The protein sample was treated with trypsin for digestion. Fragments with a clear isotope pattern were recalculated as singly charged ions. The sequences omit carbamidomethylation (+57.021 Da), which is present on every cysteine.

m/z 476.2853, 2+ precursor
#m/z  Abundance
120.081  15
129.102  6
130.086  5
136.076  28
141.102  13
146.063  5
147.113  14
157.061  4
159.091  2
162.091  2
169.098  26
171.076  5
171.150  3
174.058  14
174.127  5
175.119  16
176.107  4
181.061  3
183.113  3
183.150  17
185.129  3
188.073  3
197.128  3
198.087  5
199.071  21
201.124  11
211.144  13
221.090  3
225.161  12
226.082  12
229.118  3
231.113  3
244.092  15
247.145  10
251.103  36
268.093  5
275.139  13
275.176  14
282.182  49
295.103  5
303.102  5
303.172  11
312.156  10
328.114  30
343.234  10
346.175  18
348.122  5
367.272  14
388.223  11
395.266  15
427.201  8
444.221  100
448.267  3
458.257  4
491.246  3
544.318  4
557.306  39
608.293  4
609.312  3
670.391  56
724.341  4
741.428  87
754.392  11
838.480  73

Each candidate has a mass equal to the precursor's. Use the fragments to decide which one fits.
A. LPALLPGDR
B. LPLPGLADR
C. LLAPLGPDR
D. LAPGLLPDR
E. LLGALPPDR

(A)
Ion matches (b and y): 9 for A, 4 for B, 5 for C, 5 for D and 2 for E.

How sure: confident, 99%
Annotation:
141.10	internal-PA-CO
169.10	internal-PA
175.12	y1
183.15	a2
185.13	internal-AL
211.14	b2
282.18	b3
367.27	a4
395.27	b4
444.22	y4
557.31	y5
670.39	y6
741.43	y7
838.48	y8